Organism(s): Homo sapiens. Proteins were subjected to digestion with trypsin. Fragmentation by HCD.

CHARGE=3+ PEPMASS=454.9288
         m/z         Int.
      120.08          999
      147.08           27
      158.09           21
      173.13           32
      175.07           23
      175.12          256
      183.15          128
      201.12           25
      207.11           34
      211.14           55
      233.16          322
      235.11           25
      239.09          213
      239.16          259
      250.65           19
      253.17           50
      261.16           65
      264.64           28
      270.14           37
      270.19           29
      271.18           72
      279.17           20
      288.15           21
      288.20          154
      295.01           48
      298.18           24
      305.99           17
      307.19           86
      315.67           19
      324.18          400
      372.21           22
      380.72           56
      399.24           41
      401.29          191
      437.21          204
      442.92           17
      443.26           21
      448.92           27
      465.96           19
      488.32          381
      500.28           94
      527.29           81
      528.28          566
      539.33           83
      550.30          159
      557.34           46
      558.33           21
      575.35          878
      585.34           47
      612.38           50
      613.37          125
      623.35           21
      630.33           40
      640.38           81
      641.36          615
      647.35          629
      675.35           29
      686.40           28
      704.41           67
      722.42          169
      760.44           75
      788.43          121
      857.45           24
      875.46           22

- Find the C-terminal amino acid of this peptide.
  Arginine, R.

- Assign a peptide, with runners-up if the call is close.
  1) IREQ[Deamidated]LFSSLLR (firm)

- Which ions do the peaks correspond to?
  120.08: Imm-F | 575.35: y5 | 641.36: b5 | 528.28: b4 | 488.32: y4 | 233.16: int. LF-CO | 175.12: y1 | 401.29: y3 | 722.42: y6 | 288.20: y2 | 613.37: a5 | 788.43: b6 | 500.28: a4 | 760.44: a6 | 271.18: y2-NH3 | 704.41: y6-H2O | 261.16: int. LF | 253.17: b2-NH3 | 557.34: y5-H2O | 399.24: b3 | 270.14: int. SSL-H2O | 207.11: int. FS-CO | 173.13: int. SL-CO | 270.19: b2 | 264.64: b4 2+ | 448.92: p-H2O 3+ | 147.08: int. SS-CO | 235.11: int. FS | 201.12: int. SL | 857.45: b7-H2O | 175.07: int. SS | 875.46: b7 | 158.09: y1-NH3 | 623.35: b5-H2O | 288.15: int. SSL | 279.17: y5-H2O 2+

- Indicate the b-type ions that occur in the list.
  b2, b3, b4, b5, b6 and b7.